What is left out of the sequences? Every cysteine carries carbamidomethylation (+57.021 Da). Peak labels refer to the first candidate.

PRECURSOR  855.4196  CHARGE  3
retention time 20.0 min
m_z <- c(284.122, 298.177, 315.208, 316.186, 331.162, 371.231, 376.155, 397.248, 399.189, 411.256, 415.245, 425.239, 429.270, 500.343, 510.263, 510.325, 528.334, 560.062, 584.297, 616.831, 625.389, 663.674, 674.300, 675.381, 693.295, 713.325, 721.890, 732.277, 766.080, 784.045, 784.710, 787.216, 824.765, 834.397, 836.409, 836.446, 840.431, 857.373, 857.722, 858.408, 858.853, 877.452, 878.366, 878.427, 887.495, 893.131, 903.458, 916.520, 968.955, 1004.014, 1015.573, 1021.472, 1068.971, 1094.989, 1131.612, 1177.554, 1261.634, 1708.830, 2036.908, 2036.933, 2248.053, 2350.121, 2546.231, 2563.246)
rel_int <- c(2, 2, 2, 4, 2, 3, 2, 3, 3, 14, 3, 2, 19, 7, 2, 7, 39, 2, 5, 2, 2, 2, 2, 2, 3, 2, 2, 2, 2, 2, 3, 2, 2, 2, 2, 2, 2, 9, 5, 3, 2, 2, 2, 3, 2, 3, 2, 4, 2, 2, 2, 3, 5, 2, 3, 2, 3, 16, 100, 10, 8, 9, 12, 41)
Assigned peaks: 2036.908 is y(18) | 2350.121 is y(21) +TLV | 784.045 is y(21)+++ | 316.186 is b(3) +TLT | 429.270 is b(4) +L | 528.334 is b(5) +V | 625.389 is b(6) +P | 721.890 is b(14)++ | 298.177 is b(3)-H2O | 411.256 is b(4)-H2O | 510.325 is b(5)-H2O | 500.343 is a(5) | 399.189 is int. PSVD
Interpretation: TLTLVPSVDGKPYALDSDGNCWR
How sure: fairly high
Precursor mass error: -0.3 ppm; Share of listed intensity explained: 51%; From protein: Aminoglycoside phosphotransferase domain-containing protein (Amuc_0030, B2UL88); Measured neutral mass: 2563.237 Da; Order not fixed by the main ion series: T1-L2, S7-A14, L15-R23

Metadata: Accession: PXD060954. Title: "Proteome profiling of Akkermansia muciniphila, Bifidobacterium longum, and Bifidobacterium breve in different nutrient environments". This one is from Akkermansia muciniphila ATCC BAA-835. Conditions of this sample: strain: ATCC BAA-835; treatment: monoculture; medium: BHI base medium; material: cell pellet; time: 24 h. Proteins were cut into peptides with trypsin. Mass spectrometer: timsTOF Pro.